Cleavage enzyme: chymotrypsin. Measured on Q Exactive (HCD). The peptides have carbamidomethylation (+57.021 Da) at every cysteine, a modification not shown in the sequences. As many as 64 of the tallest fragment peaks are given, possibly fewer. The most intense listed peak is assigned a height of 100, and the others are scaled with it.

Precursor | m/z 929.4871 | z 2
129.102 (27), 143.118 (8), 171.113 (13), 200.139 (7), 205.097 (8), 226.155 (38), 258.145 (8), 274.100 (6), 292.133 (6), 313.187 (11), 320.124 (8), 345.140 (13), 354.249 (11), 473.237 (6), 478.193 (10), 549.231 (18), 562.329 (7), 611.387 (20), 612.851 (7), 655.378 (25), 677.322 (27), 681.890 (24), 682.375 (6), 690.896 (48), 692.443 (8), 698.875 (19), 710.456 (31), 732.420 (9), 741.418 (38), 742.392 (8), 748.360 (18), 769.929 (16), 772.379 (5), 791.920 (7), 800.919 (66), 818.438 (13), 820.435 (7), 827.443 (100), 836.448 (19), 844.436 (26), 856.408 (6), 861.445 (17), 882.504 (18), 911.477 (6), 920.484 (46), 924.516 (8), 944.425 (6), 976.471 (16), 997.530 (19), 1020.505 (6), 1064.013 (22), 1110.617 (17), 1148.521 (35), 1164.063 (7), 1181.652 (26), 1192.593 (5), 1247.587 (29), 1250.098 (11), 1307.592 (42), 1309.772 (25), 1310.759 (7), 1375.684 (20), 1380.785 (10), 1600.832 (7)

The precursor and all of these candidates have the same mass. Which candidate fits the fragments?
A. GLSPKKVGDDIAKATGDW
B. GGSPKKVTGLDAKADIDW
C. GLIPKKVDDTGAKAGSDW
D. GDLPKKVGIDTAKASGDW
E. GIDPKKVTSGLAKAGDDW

The answer is A, GLSPKKVGDDIAKATGDW. Matched b and y ions per candidate: 28 for A, 5 for B, 6 for C, 5 for D and 6 for E.

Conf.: 0.99
Peak annotations: 143.118: a2; 171.113: b2; 200.139: internal AK; 205.097: y1; 226.155: internal PK; 258.145: b3; 313.187: internal SPK; 320.124: y2; 345.140: internal ATGD; 354.249: internal PKK; 478.193: y4; 549.231: y5; 611.387: b6; 655.378: b13 2+; 677.322: y6; 681.890: b14-H2O 2+; 690.896: b14 2+; 692.443: b7-H2O; 710.456: b7; 732.420: b15-H2O 2+; 741.418: b15 2+; 748.360: y7; 769.929: b16 2+; 791.920: y15-H2O 2+; 800.919: y15 2+; 818.438: b17-H2O 2+; 827.443: b17 2+; 844.436: y16 2+; 861.445: y8; 882.504: b9; 920.484: prec-H2O 2+; 976.471: y9; 997.530: b10; 1110.617: b11; 1148.521: y11; 1181.652: b12; 1247.587: y12; 1375.684: y13; 1380.785: b14; 1600.832: y15